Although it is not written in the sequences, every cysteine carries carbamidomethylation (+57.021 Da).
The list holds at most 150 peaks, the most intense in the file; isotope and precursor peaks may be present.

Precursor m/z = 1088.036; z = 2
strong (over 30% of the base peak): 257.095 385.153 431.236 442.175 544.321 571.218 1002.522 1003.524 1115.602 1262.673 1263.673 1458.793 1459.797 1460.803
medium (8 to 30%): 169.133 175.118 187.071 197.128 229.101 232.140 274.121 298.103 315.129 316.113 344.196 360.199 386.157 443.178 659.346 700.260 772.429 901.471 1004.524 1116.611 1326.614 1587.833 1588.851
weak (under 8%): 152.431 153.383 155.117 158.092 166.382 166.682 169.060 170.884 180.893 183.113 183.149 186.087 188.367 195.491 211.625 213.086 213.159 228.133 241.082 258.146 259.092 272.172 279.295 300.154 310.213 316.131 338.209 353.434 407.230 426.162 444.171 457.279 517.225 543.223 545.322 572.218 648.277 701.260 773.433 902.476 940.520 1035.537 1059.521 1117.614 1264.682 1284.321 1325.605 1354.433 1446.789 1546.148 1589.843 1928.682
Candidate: CIQGEEPVFLTELDLAQGR
Confidence in the match: very strong
Other possibilities: none
Elemental formula: C94H151N25O32S
Calculated mass: 2174.0678 Da
Bonds covered: 14 of 18
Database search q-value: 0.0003
Taxon: Coprothermobacter proteolyticus
Neutral mass: 2174.057 Da
Order not fixed by the main ion series: C1-I2, Q3-E5, P7-V8
Annotated peaks: y1-NH3 at 158.09 | internal GE-H2O at 169.06 | internal PV-CO at 169.13 | y1 at 175.12 | internal QG at 186.09 | internal GE at 187.07 | internal PV at 197.13 | y2 at 232.14 | internal EE-H2O at 241.08 | internal EE at 259.09 | b2 at 274.12 | internal GEE-H2O at 298.10 | internal DLA at 300.15 | internal QGE at 315.13 | internal GEE at 316.11 | internal QGE iso1 at 316.13 | internal PVF at 344.20 | y3 at 360.20 | b3-NH3 at 385.15 | b3-NH3 iso1 at 386.16 | y4 at 431.24 | b4-NH3 at 442.18 | b4-NH3 iso1 at 443.18 | internal QGEE at 444.17 | internal PVFL at 457.28 | y5 at 544.32 | y5 iso1 at 545.32 | b5-NH3 at 571.22 | b5-NH3 iso1 at 572.22 | y6 at 659.35 | b6-NH3 at 700.26 | b6-NH3 iso1 at 701.26 | y7 at 772.43 | y7 iso1 at 773.43 | y8 at 901.47 | y8 iso1 at 902.48 | y9 at 1002.52 | y9 iso1 at 1003.52 | y9 iso2 at 1004.52 | y10 at 1115.60 | y10 iso1 at 1116.61 | y10 iso2 at 1117.61 | y11 at 1262.67 | y11 iso1 at 1263.67 | y11 iso2 at 1264.68 | y13 at 1458.79 | y13 iso1 at 1459.80 | y13 iso2 at 1460.80 | y14 at 1587.83

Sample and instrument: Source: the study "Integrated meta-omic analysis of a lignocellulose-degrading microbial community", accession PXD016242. A cellulose-degrading, methane-producing microbial consortium (SEM1b) enriched from a biogas reactor was grown on spruce cellulose and sampled over its life cycle at eight time points in triplicate flasks. Metaproteomics, with metatranscriptomics and metabolomics, was used to estimate absolute protein and RNA levels and protein-to-RNA ratios per population over time. Proteins were proteolysed with trypsin. Acquired on Q Exactive with HCD.